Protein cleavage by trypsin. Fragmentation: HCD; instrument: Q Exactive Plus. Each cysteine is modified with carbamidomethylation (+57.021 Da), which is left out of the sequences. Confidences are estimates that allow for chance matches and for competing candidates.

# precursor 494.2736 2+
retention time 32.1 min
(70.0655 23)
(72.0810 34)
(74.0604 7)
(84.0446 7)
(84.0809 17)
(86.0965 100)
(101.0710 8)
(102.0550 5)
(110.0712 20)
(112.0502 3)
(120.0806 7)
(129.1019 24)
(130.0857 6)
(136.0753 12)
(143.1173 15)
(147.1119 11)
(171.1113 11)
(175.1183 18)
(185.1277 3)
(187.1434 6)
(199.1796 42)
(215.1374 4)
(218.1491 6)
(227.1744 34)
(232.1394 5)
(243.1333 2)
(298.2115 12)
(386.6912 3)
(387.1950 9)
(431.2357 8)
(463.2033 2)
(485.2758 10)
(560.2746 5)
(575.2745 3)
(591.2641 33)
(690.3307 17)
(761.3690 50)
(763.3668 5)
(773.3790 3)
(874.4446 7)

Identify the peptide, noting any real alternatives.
{"LLAVCAANR": "almost certain, 99%"}

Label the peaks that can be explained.
72.0810 = imm V, 86.0965 = imm L/I, 143.1173 = internal AV-CO, 171.1113 = internal AV, 175.1183 = y1, 185.1277 = internal LA, 199.1796 = a2, 227.1744 = b2, 298.2115 = b3, 431.2357 = y4, 591.2641 = y5, 690.3307 = y6, 761.3690 = y7, 874.4446 = y8

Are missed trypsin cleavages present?
None present.

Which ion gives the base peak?
The annotation at m/z 86.0965 is imm L/I, which stands for the immonium ion of leucine or isoleucine.